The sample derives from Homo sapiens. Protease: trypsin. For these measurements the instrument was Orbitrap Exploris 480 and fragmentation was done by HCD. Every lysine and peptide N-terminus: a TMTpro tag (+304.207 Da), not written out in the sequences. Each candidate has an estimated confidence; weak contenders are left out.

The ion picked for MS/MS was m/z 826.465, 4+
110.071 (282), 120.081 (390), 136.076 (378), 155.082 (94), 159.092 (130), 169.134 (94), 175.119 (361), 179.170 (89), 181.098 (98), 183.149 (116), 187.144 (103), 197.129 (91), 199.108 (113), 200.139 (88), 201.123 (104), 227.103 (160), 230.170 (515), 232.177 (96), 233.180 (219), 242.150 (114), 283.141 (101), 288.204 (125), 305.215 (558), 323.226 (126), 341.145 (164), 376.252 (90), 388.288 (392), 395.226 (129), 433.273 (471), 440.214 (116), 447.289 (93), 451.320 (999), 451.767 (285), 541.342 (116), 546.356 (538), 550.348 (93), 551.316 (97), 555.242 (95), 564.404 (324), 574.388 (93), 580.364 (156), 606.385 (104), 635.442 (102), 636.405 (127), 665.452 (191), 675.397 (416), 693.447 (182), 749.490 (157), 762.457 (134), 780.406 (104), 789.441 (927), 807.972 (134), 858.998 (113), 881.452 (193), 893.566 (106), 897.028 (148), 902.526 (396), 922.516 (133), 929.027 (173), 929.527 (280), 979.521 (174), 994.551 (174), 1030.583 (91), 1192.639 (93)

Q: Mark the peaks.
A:
451.320: y1
789.441: b4
305.215: intact tag
546.356: b2
433.273: b1
675.397: b3
902.526: b5
693.447: y3
994.551: y12^2
580.364: y2
807.972: y8^2
922.516: y10^2
159.092: immonium W
1030.583: b6

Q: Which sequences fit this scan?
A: QIENLQATLGSQTSSWEKLEK (confidence 99%)

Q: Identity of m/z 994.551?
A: m/z 994.551 is due to y12^2, that is, the last 12 residues (GSQTSSWEKLEK), charge 2+.

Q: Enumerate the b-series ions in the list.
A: b1, b2, b3, b4, b5 and b6.

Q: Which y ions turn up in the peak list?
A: y1, y2, y3, y8, y10 and y12.

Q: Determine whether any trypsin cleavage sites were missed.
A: 1 left uncut: after K18.